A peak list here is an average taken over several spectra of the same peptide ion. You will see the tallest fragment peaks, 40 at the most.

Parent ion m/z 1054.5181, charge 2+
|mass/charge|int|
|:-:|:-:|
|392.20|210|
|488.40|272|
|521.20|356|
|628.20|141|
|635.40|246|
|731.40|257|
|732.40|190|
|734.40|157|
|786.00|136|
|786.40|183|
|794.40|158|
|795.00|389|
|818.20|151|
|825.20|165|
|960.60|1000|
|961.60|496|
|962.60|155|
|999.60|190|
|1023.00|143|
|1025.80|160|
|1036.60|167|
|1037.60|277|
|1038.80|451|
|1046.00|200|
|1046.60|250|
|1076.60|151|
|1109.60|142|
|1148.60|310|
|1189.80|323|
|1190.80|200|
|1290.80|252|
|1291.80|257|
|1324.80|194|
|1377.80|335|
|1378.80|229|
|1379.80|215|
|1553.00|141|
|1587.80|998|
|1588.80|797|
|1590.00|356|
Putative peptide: M[+15.9949]MLEPLSTNDPEVFDIIK - medium; MM[+15.9949]LEPLSTNDPEVFDIIK - very low
Same sequence; the site is what is uncertain.
Fragment annotation under the best match: 392.20 (b3), 488.40 (y4), 521.20 (b4), 635.40 (y5), 731.40 (b6), 734.40 (y6), 794.40 (y14++), 960.60 (y8), 961.60 (y8 M+1), 1148.60 (b10), 1189.80 (y10), 1190.80 (y10 M+1), 1290.80 (y11), 1291.80 (y11 M+1), 1377.80 (y12), 1378.80 (y12 M+1), 1587.80 (y14), 1588.80 (y14 M+1)

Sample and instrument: Taxonomy: Danio rerio. MS2 fragmentation method: CID. Fragments were measured at unit resolution, so match them within 0.5 m/z.